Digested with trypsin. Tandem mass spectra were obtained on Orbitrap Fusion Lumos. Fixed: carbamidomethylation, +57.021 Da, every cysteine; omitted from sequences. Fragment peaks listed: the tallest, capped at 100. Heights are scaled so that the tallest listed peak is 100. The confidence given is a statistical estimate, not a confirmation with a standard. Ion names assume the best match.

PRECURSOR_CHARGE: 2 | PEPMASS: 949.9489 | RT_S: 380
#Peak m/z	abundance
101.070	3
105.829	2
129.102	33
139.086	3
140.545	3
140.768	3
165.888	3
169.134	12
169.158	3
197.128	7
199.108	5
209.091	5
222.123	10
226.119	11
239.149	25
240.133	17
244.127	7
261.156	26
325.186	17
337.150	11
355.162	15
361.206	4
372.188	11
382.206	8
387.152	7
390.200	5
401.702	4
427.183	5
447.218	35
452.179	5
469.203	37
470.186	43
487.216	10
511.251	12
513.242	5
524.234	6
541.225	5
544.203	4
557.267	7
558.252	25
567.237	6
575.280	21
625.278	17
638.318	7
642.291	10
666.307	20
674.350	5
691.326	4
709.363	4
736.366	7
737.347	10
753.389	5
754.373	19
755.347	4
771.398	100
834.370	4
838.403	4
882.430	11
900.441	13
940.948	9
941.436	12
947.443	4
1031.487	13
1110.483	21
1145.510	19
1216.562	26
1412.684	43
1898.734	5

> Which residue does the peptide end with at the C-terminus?
K, lysine.

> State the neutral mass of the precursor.
First m/z − 1.00728, then × 2: 1897.883 Da.

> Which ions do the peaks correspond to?
y2: 261.156
y3: 390.200
y4: 447.218
y5: 575.280
y6: 674.350
y7: 771.398
y8: 900.441
y9: 1031.487
y10: 1145.510
y11: 1216.562
y13: 1412.684
b3: 372.188
b4: 487.216
b7: 754.373
b14++: 755.347
y1-H2O: 129.102
y2-NH3: 244.127
y5-H2O: 557.267
y5-NH3: 558.252
y7-H2O: 753.389
y8-H2O: 882.430
b2-H2O: 239.149
b2-NH3: 240.133
b3-NH3: 355.162
b4-H2O: 469.203
b4-NH3: 470.186
b5-NH3: 567.237
b6-NH3: 666.307
b7-H2O: 736.366
b7-NH3: 737.347
b10-H2O: 1110.483
a1: 101.070
precursor-H2O++: 940.948
precursor-NH3++: 941.436
int PV-CO: 169.134
int PV: 197.128
int PVQ: 325.186
int PVAN: 382.206
int DDPV: 427.183
int PVQGE: 511.251
int PVANME: 642.291

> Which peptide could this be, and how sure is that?
  QKDDPVANMEPVQGENK [99%]